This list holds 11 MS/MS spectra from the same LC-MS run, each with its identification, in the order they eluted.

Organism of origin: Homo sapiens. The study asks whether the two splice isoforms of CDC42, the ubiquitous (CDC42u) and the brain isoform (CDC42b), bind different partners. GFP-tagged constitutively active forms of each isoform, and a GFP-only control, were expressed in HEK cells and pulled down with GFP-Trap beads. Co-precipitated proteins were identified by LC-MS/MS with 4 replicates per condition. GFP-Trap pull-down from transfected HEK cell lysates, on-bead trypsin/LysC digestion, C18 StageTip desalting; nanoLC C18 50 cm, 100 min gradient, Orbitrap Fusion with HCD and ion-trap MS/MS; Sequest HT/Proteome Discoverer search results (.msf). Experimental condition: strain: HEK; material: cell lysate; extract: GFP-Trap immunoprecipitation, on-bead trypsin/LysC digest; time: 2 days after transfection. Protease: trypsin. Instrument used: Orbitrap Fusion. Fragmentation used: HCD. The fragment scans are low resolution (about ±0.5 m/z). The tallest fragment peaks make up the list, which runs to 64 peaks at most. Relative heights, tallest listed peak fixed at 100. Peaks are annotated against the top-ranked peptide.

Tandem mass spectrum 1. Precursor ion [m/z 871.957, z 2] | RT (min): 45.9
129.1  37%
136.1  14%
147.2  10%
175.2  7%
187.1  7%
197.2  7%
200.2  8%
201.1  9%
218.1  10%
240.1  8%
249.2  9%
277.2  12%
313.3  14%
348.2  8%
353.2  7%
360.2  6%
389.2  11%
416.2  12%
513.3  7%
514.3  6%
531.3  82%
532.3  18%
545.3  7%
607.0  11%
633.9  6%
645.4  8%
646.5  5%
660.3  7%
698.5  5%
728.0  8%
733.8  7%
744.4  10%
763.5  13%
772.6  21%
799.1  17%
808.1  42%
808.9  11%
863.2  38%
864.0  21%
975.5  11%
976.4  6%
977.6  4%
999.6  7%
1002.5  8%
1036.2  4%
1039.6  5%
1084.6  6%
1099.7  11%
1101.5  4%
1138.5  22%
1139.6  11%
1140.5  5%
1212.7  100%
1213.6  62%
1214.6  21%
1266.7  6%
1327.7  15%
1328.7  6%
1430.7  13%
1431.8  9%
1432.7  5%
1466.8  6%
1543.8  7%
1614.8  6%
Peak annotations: y1 at 147.2, y2 at 218.1, y4 at 360.2, y6 at 645.4, y7 at 744.4, y9 at 1002.5, y11 at 1212.7, y11²⁺ at 607.0, y12 at 1327.7, y13 at 1430.7, y14 at 1543.8, y14²⁺ at 772.6, y15 at 1614.8, y15²⁺ at 808.1, b2 at 200.2, b3 at 313.3, b4 at 416.2, b5 at 531.3, b9 at 999.6, b13²⁺ at 728.0, y1-H2O at 129.1, y2-NH3 at 201.1, b5-H2O at 513.3, b14²⁺ or y14-H2O²⁺ at 763.5, b15²⁺ or y15-H2O²⁺ at 799.1, precursor-H2O²⁺ at 863.2, b5 isotope at 532.3, y6 isotope at 646.5, y11 isotope at 1213.6, y12 isotope at 1328.7, y13 isotope at 1431.8
What it could be:
1) KALCDPLEEVREAAAK	0.90
Taxon: Homo sapiens

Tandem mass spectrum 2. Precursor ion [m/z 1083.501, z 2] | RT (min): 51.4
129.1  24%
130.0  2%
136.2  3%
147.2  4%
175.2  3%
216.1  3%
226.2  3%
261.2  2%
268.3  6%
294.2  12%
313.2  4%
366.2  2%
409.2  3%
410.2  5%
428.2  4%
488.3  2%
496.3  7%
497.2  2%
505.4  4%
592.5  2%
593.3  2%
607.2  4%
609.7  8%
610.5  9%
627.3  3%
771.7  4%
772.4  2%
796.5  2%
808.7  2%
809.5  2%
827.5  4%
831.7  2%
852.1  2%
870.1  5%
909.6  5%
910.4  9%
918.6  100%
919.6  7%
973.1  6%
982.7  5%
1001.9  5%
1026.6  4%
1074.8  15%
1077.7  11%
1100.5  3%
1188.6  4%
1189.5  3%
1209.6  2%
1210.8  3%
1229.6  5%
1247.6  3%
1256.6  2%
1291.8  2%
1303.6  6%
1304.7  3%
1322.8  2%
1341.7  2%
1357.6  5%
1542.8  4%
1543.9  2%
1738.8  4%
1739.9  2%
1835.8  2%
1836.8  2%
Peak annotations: y1 at 147.2, y2 at 294.2, y3 at 409.2, y4 at 496.3, y5 at 627.3, y7 at 910.4, y9 at 1100.5, y10 at 1229.6, y11 at 1357.6, y15 at 1738.8, y15²⁺ at 870.1, y16 at 1835.8, y16²⁺ at 918.6, y17²⁺ at 982.7, b4 at 428.2, b8 at 809.5, b12 at 1256.6, y1-H2O at 129.1, b3-H2O at 313.2, b4-H2O at 410.2, a2 at 175.2, precursor-H2O²⁺ at 1074.8, y16 isotope at 1836.8
What it could be:
1) DSKPPGNLKECSPWMSDFK	0.90
Taxon: Homo sapiens

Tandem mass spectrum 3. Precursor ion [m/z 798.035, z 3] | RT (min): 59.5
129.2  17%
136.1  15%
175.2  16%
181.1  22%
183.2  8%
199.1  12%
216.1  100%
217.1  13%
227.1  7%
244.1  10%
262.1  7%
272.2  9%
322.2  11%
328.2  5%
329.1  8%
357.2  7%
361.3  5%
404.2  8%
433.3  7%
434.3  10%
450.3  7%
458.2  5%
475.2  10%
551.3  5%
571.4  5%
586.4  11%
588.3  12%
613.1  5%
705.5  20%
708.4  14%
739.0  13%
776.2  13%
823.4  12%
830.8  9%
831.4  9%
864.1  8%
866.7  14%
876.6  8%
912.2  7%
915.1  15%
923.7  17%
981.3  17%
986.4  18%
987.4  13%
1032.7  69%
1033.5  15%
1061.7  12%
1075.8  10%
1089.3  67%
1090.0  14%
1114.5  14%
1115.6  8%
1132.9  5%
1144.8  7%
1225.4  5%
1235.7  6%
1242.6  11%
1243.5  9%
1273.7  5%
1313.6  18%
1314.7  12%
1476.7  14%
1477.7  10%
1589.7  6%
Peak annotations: y1 at 175.2, y3 at 450.3, y5 at 708.4, y6 at 823.4, y7 at 986.4, y8 at 1114.5, y9 at 1242.6, y10 at 1313.6, y11 at 1476.7, y11²⁺ at 739.0, y12 at 1589.7, y13²⁺ at 830.8, y14²⁺ at 866.7, y15²⁺ at 923.7, y16²⁺ at 981.3, y17²⁺ at 1032.7, y18²⁺ at 1089.3, b2 at 216.1, b3 at 329.1, y3-NH3 at 433.3, b2-NH3 at 199.1, a4 at 404.2, immonium Y at 136.1, y7 isotope at 987.4, y8 isotope at 1115.6, y9 isotope at 1243.5, y10 isotope at 1314.7, y11 isotope at 1477.7
What it could be:
1) SQICDNAALYAQKYDEEFQR	0.90
Taxon: Homo sapiens

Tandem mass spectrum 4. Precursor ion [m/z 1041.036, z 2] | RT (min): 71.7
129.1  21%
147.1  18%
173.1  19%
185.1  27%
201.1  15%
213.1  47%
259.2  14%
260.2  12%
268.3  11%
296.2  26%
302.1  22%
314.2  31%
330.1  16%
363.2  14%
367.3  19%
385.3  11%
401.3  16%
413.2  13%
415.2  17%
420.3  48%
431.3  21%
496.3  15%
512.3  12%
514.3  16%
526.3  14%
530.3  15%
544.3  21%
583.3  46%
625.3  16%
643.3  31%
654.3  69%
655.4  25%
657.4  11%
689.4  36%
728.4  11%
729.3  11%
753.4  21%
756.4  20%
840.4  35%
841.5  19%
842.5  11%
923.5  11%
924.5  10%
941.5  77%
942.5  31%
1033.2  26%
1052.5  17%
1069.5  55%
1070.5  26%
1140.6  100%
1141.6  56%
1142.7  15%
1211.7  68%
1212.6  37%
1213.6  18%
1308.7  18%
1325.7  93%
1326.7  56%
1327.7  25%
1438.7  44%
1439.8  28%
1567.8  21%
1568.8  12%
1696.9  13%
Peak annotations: y1 at 147.1, y2 at 260.2, y3 at 363.2, y4 at 420.3, y5 at 583.3, y6 at 654.3, y7 at 753.4, y8 at 840.4, y10 at 1069.5, y11 at 1140.6, y12 at 1211.7, y13 at 1325.7, y14 at 1438.7, y15 at 1567.8, y16 at 1696.9, b2 at 213.1, b3 at 314.2, b4 at 385.3, b5 at 514.3, b6 at 643.3, b7 at 756.4, y1-H2O at 129.1, y10-NH3 at 1052.5, y10-H2O²⁺ at 526.3, y13-NH3 at 1308.7, b3-H2O at 296.2, b4-H2O at 367.3, b5-H2O at 496.3, b6-H2O at 625.3, a2 at 185.1, a7 at 728.4, b9-H2O or y9-H2O at 923.5, y9 or b9 at 941.5, y6 isotope at 655.4, y8 isotope at 841.5, y10 isotope at 1070.5, y11 isotope at 1141.6, y12 isotope at 1212.6, y13 isotope at 1326.7, y14 isotope at 1439.8, y15 isotope at 1568.8
What it could be:
1) VLTAEELNAAQTSVAYGCIK	0.90
Taxon: Homo sapiens

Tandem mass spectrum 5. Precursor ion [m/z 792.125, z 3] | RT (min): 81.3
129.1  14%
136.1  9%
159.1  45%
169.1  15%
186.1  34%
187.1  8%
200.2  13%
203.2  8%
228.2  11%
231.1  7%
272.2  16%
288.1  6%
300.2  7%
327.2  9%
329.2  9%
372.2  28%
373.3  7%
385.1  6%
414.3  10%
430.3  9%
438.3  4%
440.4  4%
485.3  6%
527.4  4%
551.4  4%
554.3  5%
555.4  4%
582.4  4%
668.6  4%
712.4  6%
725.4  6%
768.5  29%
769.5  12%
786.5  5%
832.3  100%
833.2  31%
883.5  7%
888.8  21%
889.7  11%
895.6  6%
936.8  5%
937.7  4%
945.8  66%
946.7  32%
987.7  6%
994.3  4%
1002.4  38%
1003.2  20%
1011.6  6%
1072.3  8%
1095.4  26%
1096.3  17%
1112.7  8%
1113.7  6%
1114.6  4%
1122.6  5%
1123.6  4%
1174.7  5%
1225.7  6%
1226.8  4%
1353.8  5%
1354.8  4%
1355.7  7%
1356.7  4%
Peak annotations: y3 at 329.2, y4 at 430.3, y7 at 768.5, y8 at 883.5, y9 at 1011.6, y10 at 1112.7, y11 at 1225.7, y12 at 1353.8, y15²⁺ at 832.3, y16²⁺ at 888.8, y17²⁺ at 945.8, y18²⁺ at 1002.4, y19²⁺ at 1095.4, b2 at 186.1, b3 at 372.2, b4 at 485.3, b6 at 712.4, b19²⁺ at 1072.3, b2-NH3 at 169.1, b5-NH3 at 582.4, immonium W at 159.1, b3 isotope at 373.3, y7 isotope at 769.5, y10 isotope at 1113.7, y11 isotope at 1226.8, y12 isotope at 1354.8
What it could be:
1) GQWINLPVLQLTKDPLKTPGR	0.99
Theoretical neutral mass: 2373.3532 Da; Taxon: Homo sapiens

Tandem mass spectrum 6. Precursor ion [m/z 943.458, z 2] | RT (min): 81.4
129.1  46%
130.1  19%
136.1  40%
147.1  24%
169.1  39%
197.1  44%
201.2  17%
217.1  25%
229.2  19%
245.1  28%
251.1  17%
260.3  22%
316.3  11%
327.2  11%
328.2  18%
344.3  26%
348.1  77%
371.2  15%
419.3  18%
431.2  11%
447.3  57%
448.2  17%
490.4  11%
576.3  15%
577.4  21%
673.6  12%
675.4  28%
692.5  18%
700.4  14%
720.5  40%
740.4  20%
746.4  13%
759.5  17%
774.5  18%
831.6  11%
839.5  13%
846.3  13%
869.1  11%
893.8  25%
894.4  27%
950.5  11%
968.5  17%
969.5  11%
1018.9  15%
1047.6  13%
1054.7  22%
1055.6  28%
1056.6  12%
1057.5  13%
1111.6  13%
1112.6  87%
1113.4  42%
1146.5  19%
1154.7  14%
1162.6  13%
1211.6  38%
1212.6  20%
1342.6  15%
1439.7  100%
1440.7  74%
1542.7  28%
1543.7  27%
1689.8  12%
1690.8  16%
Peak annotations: y1 at 147.1, y2 at 260.3, y4 at 490.4, y5 at 577.4, y6 at 740.4, y7 at 839.5, y8 at 968.5, y9 at 1055.6, y10 at 1112.6, y11 at 1211.6, y12 at 1342.6, y13 at 1439.7, y13²⁺ at 720.5, y14 at 1542.7, y15 at 1689.8, y16²⁺ at 894.4, b2 at 197.1, b3 at 344.3, b4 at 447.3, b6 at 675.4, b7 at 774.5, b10 at 1047.6, b11 at 1146.5, y1-H2O at 129.1, y3-H2O at 371.2, y8-H2O at 950.5, b3-NH3 at 327.2, a2 at 169.1, a3 at 316.3, a4 at 419.3, a7 at 746.4, immonium Y at 136.1, b4 isotope at 448.2, y8 isotope at 969.5, y9 isotope at 1056.6, y10 isotope at 1113.4, y11 isotope at 1212.6, y13 isotope at 1440.7, y14 isotope at 1543.7
What it could be:
1) VPFCPMVGSEVYSTEIK	0.90
Taxon: Homo sapiens

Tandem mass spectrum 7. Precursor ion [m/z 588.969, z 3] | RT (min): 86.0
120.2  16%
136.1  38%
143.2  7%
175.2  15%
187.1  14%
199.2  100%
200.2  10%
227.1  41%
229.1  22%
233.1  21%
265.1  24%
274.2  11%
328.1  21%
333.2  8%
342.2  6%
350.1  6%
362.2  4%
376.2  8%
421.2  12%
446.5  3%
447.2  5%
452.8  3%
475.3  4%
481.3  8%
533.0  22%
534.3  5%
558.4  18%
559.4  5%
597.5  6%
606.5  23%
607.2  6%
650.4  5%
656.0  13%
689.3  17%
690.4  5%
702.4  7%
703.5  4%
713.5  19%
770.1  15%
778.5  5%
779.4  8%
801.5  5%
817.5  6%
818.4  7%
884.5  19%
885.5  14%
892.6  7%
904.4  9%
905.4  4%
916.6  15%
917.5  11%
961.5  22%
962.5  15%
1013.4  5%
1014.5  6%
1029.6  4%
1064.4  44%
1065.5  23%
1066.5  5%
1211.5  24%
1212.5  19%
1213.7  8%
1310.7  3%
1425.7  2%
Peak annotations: y1 at 175.2, y2 at 274.2, y3 at 421.2, y4 at 558.4, y5 at 689.3, y7 at 904.4, y7²⁺ at 452.8, y8 at 961.5, y8²⁺ at 481.3, y9 at 1064.4, y9²⁺ at 533.0, y10 at 1211.5, y10²⁺ at 606.5, y11 at 1310.7, y11²⁺ at 656.0, y12 at 1425.7, y12²⁺ at 713.5, y13²⁺ at 770.1, b2 at 227.1, a2 at 199.2, immonium F at 120.2, y4 isotope at 559.4, y5 isotope at 690.4, y7 isotope at 905.4, y8 isotope at 962.5, y9 isotope at 1065.5, y10 isotope at 1212.5
What it could be:
1) LILDVFCGSQMHFVR	0.90
Taxon: Homo sapiens

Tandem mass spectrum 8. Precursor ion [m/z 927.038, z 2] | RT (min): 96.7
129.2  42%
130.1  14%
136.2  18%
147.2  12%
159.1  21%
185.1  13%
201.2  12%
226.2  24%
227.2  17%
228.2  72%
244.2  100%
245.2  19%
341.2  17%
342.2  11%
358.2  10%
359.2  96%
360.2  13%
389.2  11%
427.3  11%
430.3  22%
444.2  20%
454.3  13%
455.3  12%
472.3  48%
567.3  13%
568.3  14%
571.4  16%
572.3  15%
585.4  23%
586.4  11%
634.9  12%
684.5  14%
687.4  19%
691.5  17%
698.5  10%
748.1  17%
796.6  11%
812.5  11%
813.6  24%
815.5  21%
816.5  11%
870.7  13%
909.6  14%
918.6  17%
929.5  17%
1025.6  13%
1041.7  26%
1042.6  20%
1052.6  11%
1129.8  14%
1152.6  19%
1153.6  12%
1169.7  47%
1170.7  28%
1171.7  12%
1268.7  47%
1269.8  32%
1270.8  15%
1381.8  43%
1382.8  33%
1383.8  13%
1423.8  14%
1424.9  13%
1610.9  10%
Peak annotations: y1 at 147.2, y2 at 244.2, y3 at 430.3, y5 at 687.4, y6 at 815.5, y8 at 1041.7, y9 at 1169.7, y10 at 1268.7, y10²⁺ at 634.9, y11 at 1381.8, y11²⁺ at 691.5, y12²⁺ at 748.1, y13²⁺ at 813.6, y14²⁺ at 870.7, b2 at 228.2, b3 at 359.2, b4 at 472.3, b5 at 585.4, b6 at 684.5, b7 at 812.5, b12 at 1423.8, y1-H2O at 129.2, y2-H2O at 226.2, y9-NH3 at 1152.6, b3-H2O at 341.2, b4-H2O at 454.3, b5-H2O at 567.3, b5-NH3 at 568.3, a4 at 444.2, immonium W at 159.1, b3 isotope at 360.2, b5 isotope at 586.4, y6 isotope at 816.5, y8 isotope at 1042.6, y9-NH3 isotope at 1153.6, y9 isotope at 1170.7, y10 isotope at 1269.8, y11 isotope at 1382.8, b12 isotope at 1424.9
What it could be:
1) LNMILVQILKQEWPK	0.99
Theoretical neutral mass: 1852.0645 Da; Taxon: Homo sapiens

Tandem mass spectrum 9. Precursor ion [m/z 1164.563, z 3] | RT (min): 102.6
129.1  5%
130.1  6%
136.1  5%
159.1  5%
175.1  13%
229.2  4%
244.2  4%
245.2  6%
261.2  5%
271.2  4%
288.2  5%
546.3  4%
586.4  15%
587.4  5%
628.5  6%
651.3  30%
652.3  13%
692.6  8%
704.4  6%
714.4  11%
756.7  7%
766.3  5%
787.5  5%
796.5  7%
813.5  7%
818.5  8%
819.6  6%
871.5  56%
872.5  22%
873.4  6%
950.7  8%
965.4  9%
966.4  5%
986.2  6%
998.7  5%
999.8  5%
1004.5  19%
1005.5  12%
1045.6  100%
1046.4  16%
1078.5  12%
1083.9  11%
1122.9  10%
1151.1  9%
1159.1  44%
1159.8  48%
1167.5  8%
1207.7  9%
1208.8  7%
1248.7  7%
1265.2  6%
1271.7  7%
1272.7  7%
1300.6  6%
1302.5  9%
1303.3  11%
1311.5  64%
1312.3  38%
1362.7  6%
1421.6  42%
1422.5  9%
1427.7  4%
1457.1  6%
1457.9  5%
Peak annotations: y1 at 175.1, y6 at 651.3, y7 at 766.3, y9 at 965.4, y10 at 1078.5, y12 at 1248.7, y13 at 1362.7, y23²⁺ at 1311.5, y27³⁺ at 1045.6, y28³⁺ at 1083.9, b3 at 244.2, b8 at 871.5, b12²⁺ at 692.6, b16²⁺ at 950.7, b19²⁺ at 1122.9, b20²⁺ at 1151.1, b21²⁺ at 1207.7, b25²⁺ at 1421.6, y5-H2O at 546.3, y19-H2O²⁺ or y19-NH3²⁺ at 1046.4, y23-H2O²⁺ or y23-NH3²⁺ at 1302.5, y6 isotope at 652.3, b8 isotope at 872.5, y9 isotope at 966.4
What it could be:
1) GGEDLRQDQRVEQLFQVMNGILAQDSACSQR	0.90
Taxon: Homo sapiens

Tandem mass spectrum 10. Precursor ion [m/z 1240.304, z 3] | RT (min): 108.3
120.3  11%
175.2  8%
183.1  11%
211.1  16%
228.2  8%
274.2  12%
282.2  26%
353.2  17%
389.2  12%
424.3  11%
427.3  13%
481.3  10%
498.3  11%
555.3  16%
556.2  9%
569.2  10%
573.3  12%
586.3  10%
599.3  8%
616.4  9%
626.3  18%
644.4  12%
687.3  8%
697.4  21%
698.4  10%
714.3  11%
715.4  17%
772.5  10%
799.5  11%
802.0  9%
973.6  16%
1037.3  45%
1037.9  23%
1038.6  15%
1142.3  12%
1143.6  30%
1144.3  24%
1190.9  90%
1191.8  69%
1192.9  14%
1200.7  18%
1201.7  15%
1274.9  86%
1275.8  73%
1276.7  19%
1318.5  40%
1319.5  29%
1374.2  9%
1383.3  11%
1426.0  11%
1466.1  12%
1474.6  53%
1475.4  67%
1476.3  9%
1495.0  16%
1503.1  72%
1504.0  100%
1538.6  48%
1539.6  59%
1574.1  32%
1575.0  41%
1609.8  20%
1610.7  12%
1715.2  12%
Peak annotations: y1 at 175.2, y9 at 973.6, y11 at 1200.7, y14²⁺ at 802.0, y18²⁺ at 1037.3, y20²⁺ at 1142.3, y21²⁺ at 1190.9, y23²⁺ at 1274.9, y24²⁺ at 1318.5, y26²⁺ at 1426.0, y27²⁺ at 1474.6, y28²⁺ at 1503.1, y29²⁺ at 1538.6, y30²⁺ at 1574.1, b4 at 389.2, b6 at 573.3, b7 at 644.4, b8 at 715.4, b13²⁺ at 586.3, b30²⁺ at 1539.6, b3-H2O at 274.2, b6-H2O at 555.3, b7-H2O at 626.3, b8-H2O at 697.4, a7 at 616.4, a8 at 687.3, b9 or y7-NH3 at 772.5, y33³⁺ or a13 at 1143.6, b29²⁺ or y27-NH3²⁺ at 1466.1, immonium F at 120.3, b8-H2O isotope at 698.4, y11 isotope at 1201.7
What it could be:
1) GSFPLAAAGPSQSPAPPLPEEDRMDLNPSFLGIALR	0.90
Theoretical neutral mass: 3717.8825 Da; Taxon: Homo sapiens

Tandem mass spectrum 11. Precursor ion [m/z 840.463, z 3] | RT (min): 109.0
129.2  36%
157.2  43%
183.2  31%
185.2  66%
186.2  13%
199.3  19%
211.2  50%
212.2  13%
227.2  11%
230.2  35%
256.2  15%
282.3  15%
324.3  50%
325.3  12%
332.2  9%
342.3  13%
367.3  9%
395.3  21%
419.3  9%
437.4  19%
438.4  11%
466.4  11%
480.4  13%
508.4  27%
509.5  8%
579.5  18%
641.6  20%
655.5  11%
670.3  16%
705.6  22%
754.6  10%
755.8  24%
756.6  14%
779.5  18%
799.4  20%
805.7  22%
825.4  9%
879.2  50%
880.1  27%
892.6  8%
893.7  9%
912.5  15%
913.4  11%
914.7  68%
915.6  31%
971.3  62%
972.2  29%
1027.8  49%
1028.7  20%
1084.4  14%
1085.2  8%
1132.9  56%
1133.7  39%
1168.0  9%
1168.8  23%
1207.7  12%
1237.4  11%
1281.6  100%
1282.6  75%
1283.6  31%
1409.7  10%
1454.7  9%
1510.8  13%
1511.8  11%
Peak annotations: y4 at 480.4, y6 at 670.3, y7 at 799.4, y8 at 912.5, y12 at 1281.6, y12²⁺ at 641.6, y13 at 1409.7, y13²⁺ at 705.6, y14 at 1510.8, y15²⁺ at 805.7, y16²⁺ at 879.2, y17²⁺ at 914.7, y18²⁺ at 971.3, y19²⁺ at 1027.8, y20²⁺ at 1084.4, y21²⁺ at 1132.9, y22²⁺ at 1168.0, b2 at 185.2, b3 at 256.2, b5 at 466.4, b6 at 579.5, b9-H2O at 892.6, a2 at 157.2, y14²⁺ or y21³⁺ at 755.8, y8 isotope at 913.4, y12 isotope at 1282.6, y14 isotope at 1511.8
What it could be:
1) ALAPLLLAFVTKPNSALESCSFAR	0.90
Taxon: Homo sapiens